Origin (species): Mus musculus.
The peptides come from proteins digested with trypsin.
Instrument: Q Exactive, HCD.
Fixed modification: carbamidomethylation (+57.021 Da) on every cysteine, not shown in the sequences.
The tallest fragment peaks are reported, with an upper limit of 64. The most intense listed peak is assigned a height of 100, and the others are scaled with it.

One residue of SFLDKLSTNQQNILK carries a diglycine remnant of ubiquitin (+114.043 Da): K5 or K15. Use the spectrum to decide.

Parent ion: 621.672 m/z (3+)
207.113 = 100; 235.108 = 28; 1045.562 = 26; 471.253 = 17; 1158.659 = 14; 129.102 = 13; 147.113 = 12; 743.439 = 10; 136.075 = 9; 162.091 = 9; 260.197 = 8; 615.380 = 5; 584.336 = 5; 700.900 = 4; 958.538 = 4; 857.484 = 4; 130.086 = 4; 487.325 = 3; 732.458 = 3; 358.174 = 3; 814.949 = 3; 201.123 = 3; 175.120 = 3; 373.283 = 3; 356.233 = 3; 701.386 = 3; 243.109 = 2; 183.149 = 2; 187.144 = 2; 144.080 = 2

y1 at 147.113, y9 at 1045.562 and y10 at 1158.659 will fit K5 but will not fit K15. Modification site K5, peptide SFLDK[GG]LSTNQQNILK.

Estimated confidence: almost certain
Annotated peaks:
y1-H2O 129.102
y1-NH3 130.086
y1 147.113
y3++ 187.144
internal LS 201.123
a2 207.113
b2 235.108
internal NQ 243.109
y2 260.197
internal DK[GG] 358.174
y3 373.283
y8-NH3++ 471.253
y4 487.325
y5 615.380
y11++ 700.900
y6 743.439
y13++ 814.949
y7 857.484
y8 958.538
y9 1045.562
y10 1158.659